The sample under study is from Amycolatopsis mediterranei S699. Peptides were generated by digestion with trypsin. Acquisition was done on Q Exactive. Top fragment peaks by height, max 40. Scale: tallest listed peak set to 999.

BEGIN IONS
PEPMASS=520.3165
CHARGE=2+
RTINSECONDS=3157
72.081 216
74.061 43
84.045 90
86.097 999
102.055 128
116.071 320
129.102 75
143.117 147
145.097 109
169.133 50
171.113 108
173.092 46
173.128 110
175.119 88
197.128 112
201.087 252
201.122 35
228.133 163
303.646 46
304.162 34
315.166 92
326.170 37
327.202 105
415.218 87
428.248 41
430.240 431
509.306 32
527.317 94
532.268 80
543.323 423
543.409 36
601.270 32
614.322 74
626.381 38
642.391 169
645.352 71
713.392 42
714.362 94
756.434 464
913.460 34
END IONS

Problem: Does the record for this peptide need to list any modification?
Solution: No.

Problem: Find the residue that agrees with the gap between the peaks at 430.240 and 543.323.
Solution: They sit 113.083 apart, and that matches leucine or isoleucine (L/I) (residue mass 113.084).

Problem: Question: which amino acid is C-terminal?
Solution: Arginine [R].

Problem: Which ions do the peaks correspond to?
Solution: 86.10 [imm(L/I)], 756.43 [y7], 430.24 [y4], 543.32 [y5], 72.08 [imm(V)], 642.39 [y6], 228.13 [int. IN], 143.12 [a2], 171.11 [b2], 327.20 [int. INV], 175.12 [y1], 74.06 [imm(T)]

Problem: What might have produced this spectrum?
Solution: GLINVLPTGR
Posterior probability: 0.99
Probably mixed in: TVNIVVPVEA (2+, m/z 520.80): 201.12 [b2], 315.17 [b3], 415.22 [y4], 428.25 [b4], 527.32 [b5]